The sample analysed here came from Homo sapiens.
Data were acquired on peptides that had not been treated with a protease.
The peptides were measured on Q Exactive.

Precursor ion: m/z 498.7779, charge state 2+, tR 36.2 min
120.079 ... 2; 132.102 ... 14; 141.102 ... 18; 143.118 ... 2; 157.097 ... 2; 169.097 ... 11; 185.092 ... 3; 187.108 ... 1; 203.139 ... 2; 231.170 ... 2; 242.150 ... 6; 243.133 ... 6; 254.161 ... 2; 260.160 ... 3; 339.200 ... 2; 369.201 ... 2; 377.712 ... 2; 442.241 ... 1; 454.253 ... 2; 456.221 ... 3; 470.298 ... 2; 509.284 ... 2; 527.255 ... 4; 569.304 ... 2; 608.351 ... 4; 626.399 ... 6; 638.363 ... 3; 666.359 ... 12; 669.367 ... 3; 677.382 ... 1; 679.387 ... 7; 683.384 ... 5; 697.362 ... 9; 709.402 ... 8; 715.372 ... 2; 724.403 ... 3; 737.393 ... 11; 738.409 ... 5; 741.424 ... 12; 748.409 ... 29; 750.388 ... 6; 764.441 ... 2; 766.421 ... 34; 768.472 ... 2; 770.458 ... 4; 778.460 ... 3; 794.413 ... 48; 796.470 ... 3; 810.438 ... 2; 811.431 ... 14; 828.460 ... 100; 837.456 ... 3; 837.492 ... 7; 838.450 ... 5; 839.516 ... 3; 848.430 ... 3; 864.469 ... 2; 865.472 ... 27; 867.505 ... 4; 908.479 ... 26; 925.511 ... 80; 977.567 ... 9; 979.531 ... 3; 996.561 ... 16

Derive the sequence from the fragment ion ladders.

From precursor m/z 498.7779 and charge 2+, the neutral mass comes to 995.541 Da.

y series, C-terminal residue first, counted from water plus a proton (19.018):
y1 132.102: +113.084 = L/I
y2 260.160: +128.058 = Q
y4 470.298: +210.138 = a gap that could be L/I + P
y5 626.399: +156.101 = R
y6 741.424: +115.025 = D
y7 828.460: +87.036 = S
y8 925.511: +97.051 = P
Gap between the last y ion and the whole peptide (MH+): 71.04 = A

b series, reading in from the N-terminus, initial value a proton (1.007):
b2 169.097: +168.090 = a gap that could be A + P
b 527.255: +358.158 = an unassigned stretch
b 737.393: +210.138 = a gap that could be L/I + P
Final b -> MH+ less water: 241.14 = a gap that could be L/I + Q

Reading, N- to C-terminus: APSDR<210.138>QL (unresolved stretches are given as masses). L is written for L/I.

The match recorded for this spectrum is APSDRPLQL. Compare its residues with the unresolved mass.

210.138 Da is PL, whose residues add up to 210.137.
Peptide mass: 995.540 Da (calculated).

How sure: confident, 99%
Interpreted peaks: y7 (828.460), y8 (925.511), y8-NH3 (908.479), a2 (141.102), y7-NH3 (811.431), y1 (132.102), y6 (741.424), PSDRPL internal (666.359), b2 (169.097), b7 (737.393), a7 (709.402), y5 (626.399), y2-H2O (242.150), y2-NH3 (243.133), b5 (527.255), b8-NH3 (848.430), PSDR internal (456.221), y2 (260.160), y6-NH3 (724.403), PS internal (185.092), y4 (470.298), y7-H2O (810.438), PS-CO internal (157.097), RP internal (254.161), y8-H2O++ (454.253), PLQ internal (339.200), b7++ (369.201)